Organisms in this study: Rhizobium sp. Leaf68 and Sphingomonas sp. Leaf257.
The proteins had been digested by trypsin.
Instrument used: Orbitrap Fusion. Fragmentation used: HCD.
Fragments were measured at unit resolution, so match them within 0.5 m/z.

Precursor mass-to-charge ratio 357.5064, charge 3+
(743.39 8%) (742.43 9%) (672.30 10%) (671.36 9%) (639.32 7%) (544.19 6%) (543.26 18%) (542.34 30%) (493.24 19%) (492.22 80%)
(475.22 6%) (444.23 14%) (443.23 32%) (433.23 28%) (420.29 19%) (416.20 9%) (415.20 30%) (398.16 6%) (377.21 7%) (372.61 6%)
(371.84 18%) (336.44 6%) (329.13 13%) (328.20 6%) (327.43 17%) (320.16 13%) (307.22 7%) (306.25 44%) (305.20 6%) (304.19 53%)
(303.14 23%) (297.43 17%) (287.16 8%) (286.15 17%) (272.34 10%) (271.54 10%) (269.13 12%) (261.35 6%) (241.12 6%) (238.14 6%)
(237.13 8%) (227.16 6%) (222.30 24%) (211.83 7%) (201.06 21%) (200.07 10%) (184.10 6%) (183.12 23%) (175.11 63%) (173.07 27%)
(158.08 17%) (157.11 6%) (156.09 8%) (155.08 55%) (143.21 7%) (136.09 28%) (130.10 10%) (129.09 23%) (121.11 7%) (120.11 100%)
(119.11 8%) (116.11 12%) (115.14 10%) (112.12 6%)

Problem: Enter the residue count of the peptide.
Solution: 10 residues in total.

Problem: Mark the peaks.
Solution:
ion	m/z
y1	175.11
y2	306.25
y3	443.23
y4	542.34
a2	173.07
y3^2	222.30
b2-H2O	183.12
b2	201.06
y6^2	371.84
y1-NH3	158.08
b4	329.13
y5	671.36
y6	742.43

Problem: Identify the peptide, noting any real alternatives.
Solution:
#1 EAGAAEVHMR - 99%

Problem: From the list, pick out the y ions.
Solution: y1, y2, y3, y4, y5 and y6.